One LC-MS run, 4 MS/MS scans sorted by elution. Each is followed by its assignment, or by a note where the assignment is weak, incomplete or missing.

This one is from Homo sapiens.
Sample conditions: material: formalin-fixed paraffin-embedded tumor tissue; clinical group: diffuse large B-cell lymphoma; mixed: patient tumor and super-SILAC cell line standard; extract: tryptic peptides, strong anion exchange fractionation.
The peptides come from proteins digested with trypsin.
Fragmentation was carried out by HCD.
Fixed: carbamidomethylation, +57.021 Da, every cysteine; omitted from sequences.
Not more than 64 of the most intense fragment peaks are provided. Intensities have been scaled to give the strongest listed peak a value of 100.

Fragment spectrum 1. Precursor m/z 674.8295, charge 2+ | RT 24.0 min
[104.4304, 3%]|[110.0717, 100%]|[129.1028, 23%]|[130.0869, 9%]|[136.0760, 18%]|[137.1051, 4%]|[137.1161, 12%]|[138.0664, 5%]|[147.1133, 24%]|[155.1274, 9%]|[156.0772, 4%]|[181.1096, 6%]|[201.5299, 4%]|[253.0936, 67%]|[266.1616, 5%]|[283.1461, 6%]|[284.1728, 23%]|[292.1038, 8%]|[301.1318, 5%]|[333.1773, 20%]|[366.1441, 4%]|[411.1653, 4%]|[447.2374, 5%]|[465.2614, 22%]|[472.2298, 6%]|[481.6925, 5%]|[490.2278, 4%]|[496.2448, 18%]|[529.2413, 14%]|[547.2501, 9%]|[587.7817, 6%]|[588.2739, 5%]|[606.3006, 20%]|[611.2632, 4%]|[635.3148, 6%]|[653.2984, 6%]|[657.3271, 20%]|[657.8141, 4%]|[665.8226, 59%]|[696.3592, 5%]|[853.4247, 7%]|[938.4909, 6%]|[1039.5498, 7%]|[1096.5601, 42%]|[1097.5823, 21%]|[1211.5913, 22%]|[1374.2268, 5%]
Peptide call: HN(deam)GTGGKSIYGEK 99%
What each peak is:
H immonium	110.07
y1-H2O	129.10
y1-NH3	130.09
Y immonium	136.08
y1	147.11
b2	253.09
b3-H2O	292.10
y3	333.18
b4	411.17
y4	496.24
y12²⁺	606.30
b7	653.30
precursor-H2O²⁺	665.82
y6	696.36
b9	853.42
y9	938.49
y10	1039.55
y11	1096.56
y12	1211.59

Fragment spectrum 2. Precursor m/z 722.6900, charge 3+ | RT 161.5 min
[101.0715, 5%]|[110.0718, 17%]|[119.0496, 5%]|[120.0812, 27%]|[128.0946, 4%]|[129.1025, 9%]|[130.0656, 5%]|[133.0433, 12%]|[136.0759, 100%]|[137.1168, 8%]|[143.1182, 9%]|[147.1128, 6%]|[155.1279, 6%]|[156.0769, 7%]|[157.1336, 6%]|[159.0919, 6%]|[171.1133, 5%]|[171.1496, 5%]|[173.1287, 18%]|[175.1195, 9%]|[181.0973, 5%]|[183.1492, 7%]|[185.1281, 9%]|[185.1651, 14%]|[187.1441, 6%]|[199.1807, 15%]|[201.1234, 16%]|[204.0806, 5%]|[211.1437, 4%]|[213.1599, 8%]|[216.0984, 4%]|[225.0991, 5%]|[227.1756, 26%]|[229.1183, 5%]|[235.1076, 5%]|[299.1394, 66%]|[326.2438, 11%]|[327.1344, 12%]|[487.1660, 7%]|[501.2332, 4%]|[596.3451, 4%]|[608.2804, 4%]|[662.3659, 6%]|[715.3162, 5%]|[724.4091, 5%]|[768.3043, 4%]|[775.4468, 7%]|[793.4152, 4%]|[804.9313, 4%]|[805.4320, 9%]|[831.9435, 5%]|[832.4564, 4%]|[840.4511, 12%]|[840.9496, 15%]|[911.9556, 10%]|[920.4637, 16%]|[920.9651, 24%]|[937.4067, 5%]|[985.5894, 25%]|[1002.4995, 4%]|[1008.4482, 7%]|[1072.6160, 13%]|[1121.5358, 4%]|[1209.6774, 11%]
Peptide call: YYCAADNVHSPILSTWIR 99%
What each peak is:
H immonium	110.07
C(cam) immonium	133.04
Y immonium	136.08
W immonium	159.09
LS-CO internal	173.13
y1	175.12
PI-CO internal	183.15
IL-CO internal	199.18
LS internal	201.12
PI internal	211.14
HS internal	225.10
IL internal	227.18
a2	299.14
b2	327.13
b3	487.17
y5	662.37
y6	775.45
y14²⁺	804.93
y15-NH3²⁺	831.94
y15²⁺	840.45
y15²⁺ iso1	840.95
y16-NH3²⁺	911.96
y16²⁺	920.46
y16²⁺ iso1	920.97
y8	985.59
y9	1072.62
y10	1209.68

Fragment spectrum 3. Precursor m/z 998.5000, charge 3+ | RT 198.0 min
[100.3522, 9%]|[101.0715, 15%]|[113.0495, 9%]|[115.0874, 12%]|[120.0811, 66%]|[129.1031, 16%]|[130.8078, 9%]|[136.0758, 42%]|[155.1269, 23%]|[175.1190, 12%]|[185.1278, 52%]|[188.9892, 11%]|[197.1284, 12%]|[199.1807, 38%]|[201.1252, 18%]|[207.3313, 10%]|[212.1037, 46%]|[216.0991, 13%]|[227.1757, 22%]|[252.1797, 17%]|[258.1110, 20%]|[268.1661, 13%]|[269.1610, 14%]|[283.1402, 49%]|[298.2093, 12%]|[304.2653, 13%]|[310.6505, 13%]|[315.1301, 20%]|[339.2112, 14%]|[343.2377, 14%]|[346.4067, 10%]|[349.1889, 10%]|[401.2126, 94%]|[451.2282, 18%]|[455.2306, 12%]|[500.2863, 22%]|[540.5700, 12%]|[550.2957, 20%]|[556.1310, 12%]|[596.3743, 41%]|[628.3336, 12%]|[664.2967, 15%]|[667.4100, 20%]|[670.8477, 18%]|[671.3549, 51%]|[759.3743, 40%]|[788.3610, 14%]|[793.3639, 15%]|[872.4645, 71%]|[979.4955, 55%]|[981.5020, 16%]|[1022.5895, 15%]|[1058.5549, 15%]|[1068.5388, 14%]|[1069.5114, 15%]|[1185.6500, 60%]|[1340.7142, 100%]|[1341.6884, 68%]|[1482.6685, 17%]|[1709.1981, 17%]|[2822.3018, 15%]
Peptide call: VAPPNADLEQGFQEGVPNASVIMQVPER via the M+1 peak 70%; or VAPPNADLEQ(deam)GFQEGVPNASVIMQVPER 10%; or VAPPNADLEQGFQEGVPN(deam)ASVIMQVPER 10%
What each peak is (first sequence):
Q immonium	101.07
F immonium	120.08
y1	175.12
b3	268.17
PNA internal	283.14
EQG internal	315.13
y3	401.21
y4	500.29
b6	550.30
y5	628.33
y12²⁺	670.85
y12²⁺ iso1	671.35
y6	759.37
y7	872.46
y18²⁺	979.50
y9	1058.55
y12	1340.71

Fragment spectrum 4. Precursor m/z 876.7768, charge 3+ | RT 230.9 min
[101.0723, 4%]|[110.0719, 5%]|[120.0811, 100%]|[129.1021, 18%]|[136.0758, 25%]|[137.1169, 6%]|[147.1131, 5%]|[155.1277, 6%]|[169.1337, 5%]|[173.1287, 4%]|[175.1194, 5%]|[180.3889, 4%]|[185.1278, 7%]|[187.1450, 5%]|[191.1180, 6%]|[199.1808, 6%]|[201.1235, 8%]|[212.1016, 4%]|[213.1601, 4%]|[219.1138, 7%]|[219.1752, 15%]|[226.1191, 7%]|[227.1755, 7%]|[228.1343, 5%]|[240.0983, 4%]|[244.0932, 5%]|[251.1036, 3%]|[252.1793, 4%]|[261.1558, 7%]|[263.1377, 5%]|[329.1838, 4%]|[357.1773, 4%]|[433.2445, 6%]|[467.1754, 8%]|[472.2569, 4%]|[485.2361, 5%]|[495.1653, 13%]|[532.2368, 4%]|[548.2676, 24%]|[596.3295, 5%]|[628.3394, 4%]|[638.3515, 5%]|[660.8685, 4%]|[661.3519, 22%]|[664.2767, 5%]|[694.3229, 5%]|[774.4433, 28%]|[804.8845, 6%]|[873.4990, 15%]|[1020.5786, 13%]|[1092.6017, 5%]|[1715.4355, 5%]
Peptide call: GGIEQTICM(ox)LDGVFAFVLLDTANK 90%
What each peak is:
Q immonium	101.07
F immonium	120.08
y1-H2O	129.10
y1	147.11
FA-CO internal	191.12
LL-CO internal	199.18
VL internal	213.16
FA internal	219.11
LL internal	227.18
b3	228.13
y2	261.16
a4	329.18
b4	357.18
y4	433.24
b5	485.24
y5	548.27
y12-NH3²⁺	660.87
y6	661.35
y7	774.44
y8	873.50
y9	1020.58